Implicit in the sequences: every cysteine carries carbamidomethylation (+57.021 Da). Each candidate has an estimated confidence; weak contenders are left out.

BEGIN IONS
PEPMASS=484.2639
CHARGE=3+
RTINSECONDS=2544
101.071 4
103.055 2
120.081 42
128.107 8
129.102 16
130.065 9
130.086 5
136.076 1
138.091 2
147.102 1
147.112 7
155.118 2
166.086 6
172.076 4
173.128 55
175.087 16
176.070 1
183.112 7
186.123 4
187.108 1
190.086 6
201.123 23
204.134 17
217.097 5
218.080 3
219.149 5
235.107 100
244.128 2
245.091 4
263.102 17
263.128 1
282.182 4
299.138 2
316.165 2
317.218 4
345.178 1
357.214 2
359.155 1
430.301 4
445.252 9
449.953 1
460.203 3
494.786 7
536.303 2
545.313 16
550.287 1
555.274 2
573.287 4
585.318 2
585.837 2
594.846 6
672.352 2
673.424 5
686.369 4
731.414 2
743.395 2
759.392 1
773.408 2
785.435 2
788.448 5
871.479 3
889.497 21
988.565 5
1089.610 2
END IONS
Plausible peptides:
1. DFVTVTDKDLLGK, probability 0.99
Modified residues: none
Formula: C65H107N15O22
Calculated monoisotopic mass: 1449.7715 Da
Share of listed intensity explained: 78%
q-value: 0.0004
Measured neutral mass: 1449.770 Da
Peak labels: 147.112 y1 | 204.134 y2 | 317.218 y3 | 430.301 y4 | 673.424 y6 | 788.448 y7 | 889.497 y8 | 445.252 y8++ | 988.565 y9 | 494.786 y9++ | 1089.610 y10 | 545.313 y10++ | 594.846 y11++ | 263.102 b2 | 129.102 y1-H2O | 130.086 y1-NH3 | 186.123 y2-H2O | 187.108 y2-NH3 | 871.479 y8-H2O | 536.303 y10-H2O++ | 585.837 y11-H2O++ | 245.091 b2-H2O | 235.107 a2 | 173.128 internal VT-CO | 183.112 internal VT-H2O | 201.123 internal VT | 244.128 internal DK | 345.178 internal TDK | 357.214 internal KDL | 359.155 internal DKD | 460.203 internal TDKD | 120.081 immonium F

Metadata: Digestion protease: trypsin. Instrument: Q Exactive HF (fragmentation by HCD).